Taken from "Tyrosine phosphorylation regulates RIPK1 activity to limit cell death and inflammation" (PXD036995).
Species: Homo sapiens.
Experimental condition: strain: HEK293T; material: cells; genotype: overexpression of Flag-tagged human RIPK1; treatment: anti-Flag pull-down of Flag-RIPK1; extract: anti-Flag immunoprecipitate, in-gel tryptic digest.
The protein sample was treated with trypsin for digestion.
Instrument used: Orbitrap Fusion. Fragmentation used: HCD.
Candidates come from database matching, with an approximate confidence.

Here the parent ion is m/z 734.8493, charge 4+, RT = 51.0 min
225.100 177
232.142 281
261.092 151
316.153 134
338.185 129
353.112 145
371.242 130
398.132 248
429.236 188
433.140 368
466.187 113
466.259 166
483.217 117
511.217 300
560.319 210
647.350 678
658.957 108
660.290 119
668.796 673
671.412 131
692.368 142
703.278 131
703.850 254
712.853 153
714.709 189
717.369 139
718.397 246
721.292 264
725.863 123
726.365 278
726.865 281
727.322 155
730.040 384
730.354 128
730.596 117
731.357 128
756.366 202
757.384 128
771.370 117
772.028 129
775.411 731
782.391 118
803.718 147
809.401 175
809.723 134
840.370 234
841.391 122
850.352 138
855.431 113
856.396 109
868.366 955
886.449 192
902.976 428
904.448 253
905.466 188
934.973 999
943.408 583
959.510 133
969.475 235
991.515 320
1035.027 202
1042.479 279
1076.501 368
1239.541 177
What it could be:
  EDGNILGHKLEYNYN[-17.0265]SHNVYIM[+15.9949]ADK [unlikely, 30%]
Precursor neutral mass: 2935.368 Da
Peak annotations: y3-NH3+ = 316.153, b4-H2O+ = 398.132, b5-H2O+ = 511.217, y12++ = 727.322, p-H2O++++ = 730.354, p-NH3++++ = 730.596, y6+ = 756.366, y7+ = 855.431, y8+ = 969.475, y17-NH3++ = 1042.479